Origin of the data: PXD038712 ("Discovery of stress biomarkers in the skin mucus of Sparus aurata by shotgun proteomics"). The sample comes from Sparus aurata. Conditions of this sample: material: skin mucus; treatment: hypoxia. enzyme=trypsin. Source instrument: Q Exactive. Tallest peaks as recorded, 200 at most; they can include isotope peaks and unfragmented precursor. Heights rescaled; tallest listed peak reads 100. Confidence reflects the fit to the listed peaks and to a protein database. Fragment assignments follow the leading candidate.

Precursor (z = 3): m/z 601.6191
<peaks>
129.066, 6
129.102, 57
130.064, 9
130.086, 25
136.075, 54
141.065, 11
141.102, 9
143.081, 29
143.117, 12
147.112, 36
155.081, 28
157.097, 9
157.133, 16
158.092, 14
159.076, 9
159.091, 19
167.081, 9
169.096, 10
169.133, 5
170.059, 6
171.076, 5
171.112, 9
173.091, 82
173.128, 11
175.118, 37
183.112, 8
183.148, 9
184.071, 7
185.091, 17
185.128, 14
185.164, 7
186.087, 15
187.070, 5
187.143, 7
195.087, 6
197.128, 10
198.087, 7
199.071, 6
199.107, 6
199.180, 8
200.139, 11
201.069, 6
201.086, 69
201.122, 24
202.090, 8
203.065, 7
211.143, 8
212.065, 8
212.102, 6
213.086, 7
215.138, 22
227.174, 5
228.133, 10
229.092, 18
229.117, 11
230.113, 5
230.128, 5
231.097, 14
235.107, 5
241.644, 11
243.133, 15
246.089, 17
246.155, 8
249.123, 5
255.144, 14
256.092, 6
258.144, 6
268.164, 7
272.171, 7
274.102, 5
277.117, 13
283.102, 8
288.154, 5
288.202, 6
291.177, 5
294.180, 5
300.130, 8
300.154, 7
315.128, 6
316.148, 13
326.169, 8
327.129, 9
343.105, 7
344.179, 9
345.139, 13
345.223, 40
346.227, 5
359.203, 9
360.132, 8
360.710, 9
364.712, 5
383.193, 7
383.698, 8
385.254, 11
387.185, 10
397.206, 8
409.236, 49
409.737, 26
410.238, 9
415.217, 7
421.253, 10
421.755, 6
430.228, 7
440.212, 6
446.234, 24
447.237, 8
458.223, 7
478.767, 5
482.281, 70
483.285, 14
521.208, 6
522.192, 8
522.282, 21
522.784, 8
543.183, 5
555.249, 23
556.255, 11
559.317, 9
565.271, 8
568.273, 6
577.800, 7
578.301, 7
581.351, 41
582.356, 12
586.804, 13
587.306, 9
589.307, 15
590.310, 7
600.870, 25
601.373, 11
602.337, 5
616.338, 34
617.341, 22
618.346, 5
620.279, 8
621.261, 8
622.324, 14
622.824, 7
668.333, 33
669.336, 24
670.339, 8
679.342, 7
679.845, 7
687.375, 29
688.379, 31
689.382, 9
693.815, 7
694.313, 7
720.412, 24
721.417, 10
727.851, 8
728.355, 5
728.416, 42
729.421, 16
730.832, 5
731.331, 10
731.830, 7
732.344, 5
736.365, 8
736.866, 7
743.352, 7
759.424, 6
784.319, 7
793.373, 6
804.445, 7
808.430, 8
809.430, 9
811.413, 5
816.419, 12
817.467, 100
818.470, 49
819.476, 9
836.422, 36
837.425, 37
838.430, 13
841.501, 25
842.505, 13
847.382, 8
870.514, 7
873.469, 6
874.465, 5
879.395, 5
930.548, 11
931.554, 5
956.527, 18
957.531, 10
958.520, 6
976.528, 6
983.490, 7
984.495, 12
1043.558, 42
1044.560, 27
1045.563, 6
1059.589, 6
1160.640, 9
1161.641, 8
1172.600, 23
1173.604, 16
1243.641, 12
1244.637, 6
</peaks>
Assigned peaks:
175.12: y1 +R
288.20: y2 +L
345.22: y3 +G
482.28: y4 +H
241.64: y4++
581.35: y5 +V
291.18: y5++
728.42: y6 +F
364.71: y6++
841.50: y7 +L
421.25: y7++
956.53: y8 +D
478.77: y8++
1043.56: y9 +S
522.28: y9++
1172.60: y10 +E
586.80: y10++
1243.64: y11 +A
622.32: y11++
679.34: y12++ +N
736.37: y13++ +N
201.09: b2 +AE
158.09: y1-NH3
577.80: y10-H2O++
727.85: y13-NH3++
793.37: y14-NH3++
543.18: b5-NH3
173.09: a2
300.13: int NNA
315.13: int NAE
316.15: int SDL
360.13: int MNN
202.09: b2 isotope
346.23: y3 isotope
421.76: y7++ isotope
483.29: y4 isotope
522.78: y9++ isotope
578.30: y10-H2O++ isotope
582.36: y5 isotope
587.31: y10++ isotope
622.82: y11++ isotope
679.85: y12++ isotope
728.36: y13-NH3++ isotope
729.42: y6 isotope
736.87: y13++ isotope
842.51: y7 isotope
957.53: y8 isotope
1044.56: y9 isotope
1045.56: y9 2nd isotope
1173.60: y10 isotope
1244.64: y11 isotope
Likeliest peptide: AEMNNAESDLFVHGLR
Assignment confidence: firm
Modified residues: none
Theoretical neutral mass: 1801.8417 Da
Share of listed intensity explained: 31%
Cleavages seen: 14 of 15
Protein's organism: Sparus aurata
Measured neutral mass: 1801.835 Da